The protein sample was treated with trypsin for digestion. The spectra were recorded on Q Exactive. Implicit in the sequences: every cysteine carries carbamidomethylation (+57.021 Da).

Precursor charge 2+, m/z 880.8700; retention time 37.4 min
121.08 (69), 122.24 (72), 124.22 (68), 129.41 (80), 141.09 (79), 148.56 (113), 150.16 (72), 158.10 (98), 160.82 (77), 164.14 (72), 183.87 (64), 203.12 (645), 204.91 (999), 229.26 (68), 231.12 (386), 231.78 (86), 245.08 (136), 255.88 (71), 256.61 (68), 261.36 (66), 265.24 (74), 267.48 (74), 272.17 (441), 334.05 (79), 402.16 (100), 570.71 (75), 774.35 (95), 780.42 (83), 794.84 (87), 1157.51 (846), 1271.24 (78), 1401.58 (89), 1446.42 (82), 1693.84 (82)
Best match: MVEDEPNTEEEGEPR - fairly confident, 90%
Explained intensity: 45%
Bond coverage: 4 of 14
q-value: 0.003
Stretches of unproven order: M1-V2, D4-E5, P6-E13, P14-R15
Peak identities:
203.12	a2
231.12	b2
245.08	ED internal
272.17	y2
1157.51	y10
1401.58	y12